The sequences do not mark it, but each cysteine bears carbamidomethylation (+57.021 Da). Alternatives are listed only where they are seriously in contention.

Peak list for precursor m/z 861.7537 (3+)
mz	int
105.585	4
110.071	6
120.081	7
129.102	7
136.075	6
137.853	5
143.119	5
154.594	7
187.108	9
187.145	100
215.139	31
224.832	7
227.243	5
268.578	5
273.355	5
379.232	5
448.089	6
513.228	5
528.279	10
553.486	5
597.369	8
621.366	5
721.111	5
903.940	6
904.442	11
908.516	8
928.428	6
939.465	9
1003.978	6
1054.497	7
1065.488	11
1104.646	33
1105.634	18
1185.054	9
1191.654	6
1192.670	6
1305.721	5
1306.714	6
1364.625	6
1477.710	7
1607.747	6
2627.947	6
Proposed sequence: TLSSSTEASLEIDALHEGVDFYAK
Certainty: strong, 90%
Next best: none in contention
Modified residues: none
Cleavages seen: 10 of 23
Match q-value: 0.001
Protein match: Putative Per a allergen (A0A2P0XJ10)
Protein positions: 275-298
Taxon: Periplaneta americana
Neutral mass: 2582.239 Da
Order not shown by the fragments: T1-L2, S9-E11, D13-L15, E17-D20, F21-K24
Interpreted peaks: 110.071 [imm(H)]; 120.081 [imm(F)]; 129.102 [y_1-H2O]; 136.075 [imm(Y)]; 187.145 [a_2]; 215.139 [b_2]; 528.279 [y_4]; 903.940 [y_16 2+]; 904.442 [y_16 2+ 13C]; 928.428 [y_8]; 939.465 [y_17 2+]; 1003.978 [y_18 2+]; 1054.497 [y_19 2+]; 1065.488 [y_9]; 1185.054 [y_22 2+]; 1364.625 [y_12]; 1477.710 [y_13]

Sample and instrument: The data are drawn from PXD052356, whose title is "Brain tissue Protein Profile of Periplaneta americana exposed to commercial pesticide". The sample originates from Periplaneta americana. Sample conditions: material: brain tissue; treatment: commercial pesticide (Laxman Rekha). Proteolysis was carried out with trypsin. MS instrument: Q Exactive | fragmentation: HCD.